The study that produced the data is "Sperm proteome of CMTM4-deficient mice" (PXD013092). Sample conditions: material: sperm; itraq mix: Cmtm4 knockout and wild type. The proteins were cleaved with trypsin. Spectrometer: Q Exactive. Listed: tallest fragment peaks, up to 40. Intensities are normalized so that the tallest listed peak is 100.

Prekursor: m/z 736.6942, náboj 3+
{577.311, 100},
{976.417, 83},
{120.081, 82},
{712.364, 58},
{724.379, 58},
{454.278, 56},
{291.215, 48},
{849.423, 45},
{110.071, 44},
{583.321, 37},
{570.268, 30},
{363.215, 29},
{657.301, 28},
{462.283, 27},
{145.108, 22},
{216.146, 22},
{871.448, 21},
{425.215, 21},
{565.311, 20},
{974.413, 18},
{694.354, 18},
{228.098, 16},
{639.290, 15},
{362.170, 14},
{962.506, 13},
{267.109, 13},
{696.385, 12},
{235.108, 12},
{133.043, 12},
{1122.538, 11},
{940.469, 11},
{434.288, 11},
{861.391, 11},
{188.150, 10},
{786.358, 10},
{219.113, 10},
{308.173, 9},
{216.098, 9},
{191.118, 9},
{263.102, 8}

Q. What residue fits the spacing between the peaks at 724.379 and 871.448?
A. Gap: 147.069 | Match: phenylalanine (F) | Residue mass: 147.068

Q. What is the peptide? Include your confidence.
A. [iTRAQ4plex]-AFVDFFSQC[Carbamidomethyl]LHEEYK[iTRAQ4plex] (confident)

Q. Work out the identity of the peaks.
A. y1+ (291.22), y2+ (454.28), y3+ (583.32), y4+ (712.36), y5+ (849.42), y5++ (425.22), y6+ (962.51), y7+ (1122.54), b1+ (216.15), b2+ (363.22), b3+ (462.28), b4+ (577.31), b5+ (724.38), b6+ (871.45), y3-H2O+ (565.31), y4-H2O+ (694.35), b7-H2O+ (940.47), a1+ (188.15), a3+ (434.29), a5+ (696.39), internal SQ (216.10), internal FS (235.11), internal DF (263.10), internal HE (267.11), internal FVD (362.17), immonium H (110.07), immonium F (120.08), immonium C(cam) (133.04), intact tag (145.11)

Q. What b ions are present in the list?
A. b1, b2, b3, b4, b5 and b6.

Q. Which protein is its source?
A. Very-long-chain 3-oxoacyl-CoA reductase (Hsd17b12, O70503), residues 207 to 221.

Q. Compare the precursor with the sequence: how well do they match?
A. The error is +0.3 ppm, given a calculated m/z of 736.6940.